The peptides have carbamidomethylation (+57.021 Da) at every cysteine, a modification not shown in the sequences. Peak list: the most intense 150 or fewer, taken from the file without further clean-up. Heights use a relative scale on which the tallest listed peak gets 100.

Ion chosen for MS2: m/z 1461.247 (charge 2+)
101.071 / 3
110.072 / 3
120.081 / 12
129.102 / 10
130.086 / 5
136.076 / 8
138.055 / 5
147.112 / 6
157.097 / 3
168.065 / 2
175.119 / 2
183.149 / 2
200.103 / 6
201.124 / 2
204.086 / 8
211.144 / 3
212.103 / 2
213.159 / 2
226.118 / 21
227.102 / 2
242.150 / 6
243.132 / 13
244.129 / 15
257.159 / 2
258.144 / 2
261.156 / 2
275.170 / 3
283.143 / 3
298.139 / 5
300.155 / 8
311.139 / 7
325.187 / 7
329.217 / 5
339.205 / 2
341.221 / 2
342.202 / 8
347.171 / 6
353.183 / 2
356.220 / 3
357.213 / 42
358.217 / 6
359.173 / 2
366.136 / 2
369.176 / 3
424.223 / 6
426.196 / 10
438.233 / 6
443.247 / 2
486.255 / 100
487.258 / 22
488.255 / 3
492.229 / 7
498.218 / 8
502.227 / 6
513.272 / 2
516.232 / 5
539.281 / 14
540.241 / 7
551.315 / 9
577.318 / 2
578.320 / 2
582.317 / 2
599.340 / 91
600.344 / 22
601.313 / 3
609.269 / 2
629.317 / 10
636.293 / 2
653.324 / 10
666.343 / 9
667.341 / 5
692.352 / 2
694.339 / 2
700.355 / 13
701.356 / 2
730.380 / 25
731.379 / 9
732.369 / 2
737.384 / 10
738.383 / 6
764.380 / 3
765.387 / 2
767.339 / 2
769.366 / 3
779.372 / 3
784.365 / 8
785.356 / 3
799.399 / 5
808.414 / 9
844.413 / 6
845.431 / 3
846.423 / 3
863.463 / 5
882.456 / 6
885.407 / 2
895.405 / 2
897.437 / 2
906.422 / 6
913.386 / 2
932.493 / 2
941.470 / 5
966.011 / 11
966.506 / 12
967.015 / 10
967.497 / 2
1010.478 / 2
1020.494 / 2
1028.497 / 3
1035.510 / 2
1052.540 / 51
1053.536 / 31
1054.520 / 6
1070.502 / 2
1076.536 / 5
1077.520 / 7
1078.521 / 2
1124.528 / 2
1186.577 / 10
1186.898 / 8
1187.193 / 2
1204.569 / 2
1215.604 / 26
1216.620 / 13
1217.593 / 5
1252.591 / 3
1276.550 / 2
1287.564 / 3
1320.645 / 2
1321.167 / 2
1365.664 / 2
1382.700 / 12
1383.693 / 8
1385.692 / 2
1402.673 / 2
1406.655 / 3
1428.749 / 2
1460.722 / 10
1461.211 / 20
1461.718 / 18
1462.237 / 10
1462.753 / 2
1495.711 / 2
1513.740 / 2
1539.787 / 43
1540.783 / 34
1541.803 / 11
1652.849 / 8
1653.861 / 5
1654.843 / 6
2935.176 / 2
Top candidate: (carb)-TVLELMNPEAQLPQVYPFAADLYQK, confident
Modifications: carbamylation on the N-terminus | Elemental formula: C134H205N31O40S | Calculated monoisotopic mass: 2920.4681 Da | Explained intensity: 67% | Protein: Ras GTPase-activating-like protein IQGAP1 (IQGAP1, P46940) | Taxon: Homo sapiens | Observed mass: 2920.479 Da | Order taken from the database: T1-V2, A10-Q11, P13-V15, P17-F18
Labelled peaks:
147.112  y1
275.170  y2
438.233  y3
551.315  y4
666.343  y5
737.384  y6
808.414  y7
1052.540  y9
1215.604  y10
1539.787  y13
1652.849  y14
244.129  b2
357.213  b3
486.255  b4
599.340  b5
730.380  b6
844.413  b7
941.470  b8
1070.502  b9
1382.700  b12
129.102  y1-H2O
130.086  y1-NH3
257.159  y2-H2O
258.144  y2-NH3
1035.510  y9-NH3
882.456  y15-NH3²⁺
226.118  b2-H2O
339.205  b3-H2O
1124.528  b10-NH3
1252.591  b11-NH3
1365.664  b12-NH3
329.217  a3
183.149  LP-CO internal
200.103  AQ internal
211.144  LP internal
212.103  NP internal
213.159  VL internal
227.102  PE internal
242.150  QL internal
243.132  LE internal
298.139  PEA internal
300.155  ADL internal
325.187  PQV internal
342.202  VLE internal
356.220  LEL internal
359.173  LMN internal
426.196  PEAQ internal
487.258  LELM internal
502.227  PFAAD internal
539.281  PEAQL internal
732.369  PQVYPF internal
101.071  imm Q
120.081  imm F
136.076  imm Y
358.217  b3 M+1
600.344  b5 M+1
667.341  y5 M+1
731.379  b6 M+1
738.383  y6 M+1
1053.536  y9 M+1
1383.693  b12 M+1
1540.783  y13 M+1
1653.861  y14 M+1

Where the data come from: This one is from Homo sapiens. Sample details: material: cell line; strain: SNU119. For digestion, trypsin was used. The method of fragmentation was HCD.